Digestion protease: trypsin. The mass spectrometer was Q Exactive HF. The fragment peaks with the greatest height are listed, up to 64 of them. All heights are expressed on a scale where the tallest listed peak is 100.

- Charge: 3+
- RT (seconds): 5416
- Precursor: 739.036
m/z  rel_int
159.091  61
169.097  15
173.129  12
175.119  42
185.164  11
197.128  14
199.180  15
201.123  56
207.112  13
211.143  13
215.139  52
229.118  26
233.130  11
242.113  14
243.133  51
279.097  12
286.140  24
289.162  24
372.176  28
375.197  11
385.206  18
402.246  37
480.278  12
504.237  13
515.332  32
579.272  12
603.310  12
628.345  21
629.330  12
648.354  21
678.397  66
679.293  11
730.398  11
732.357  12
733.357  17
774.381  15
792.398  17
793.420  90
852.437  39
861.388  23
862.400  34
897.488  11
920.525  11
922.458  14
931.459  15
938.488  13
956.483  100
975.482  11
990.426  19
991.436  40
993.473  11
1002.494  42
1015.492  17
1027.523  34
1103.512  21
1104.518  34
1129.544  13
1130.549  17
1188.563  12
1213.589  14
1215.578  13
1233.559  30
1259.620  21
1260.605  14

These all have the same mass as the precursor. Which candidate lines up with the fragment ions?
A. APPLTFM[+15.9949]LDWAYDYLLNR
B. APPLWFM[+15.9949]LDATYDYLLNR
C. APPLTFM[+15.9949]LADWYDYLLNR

The answer is A, APPLTFM[+15.9949]LDWAYDYLLNR.

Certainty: 0.99
Ions assigned: Imm-W at 159.091 | b2 at 169.097 | y1 at 175.119 | internal LT-H2O at 197.128 | internal LD-CO at 201.123 | internal PL at 211.143 | internal LT at 215.139 | internal LD at 229.118 | internal YD at 279.097 | y2 at 289.162 | y3 at 402.246 | b5 at 480.278 | y4 at 515.332 | y5 at 678.397 | p-NH3(3+) at 733.357 | b7 at 774.381 | y6 at 793.420 | y7-H2O at 938.488 | y7 at 956.483 | y15(2+) at 975.482 | b9 at 1002.494 | y16-NH3(2+) at 1015.492 | y8 at 1027.523 | b10 at 1188.563 | y9 at 1213.589 | b11 at 1259.620
Probable second peptide in the scan: IEELEEEVEAER, 2+, precursor 737.85. Ions: b2 at 243.133 | b3 at 372.176 | y3 at 375.197 | y4 at 504.237 | y5 at 603.310 | y6 at 732.357 | y7 at 861.388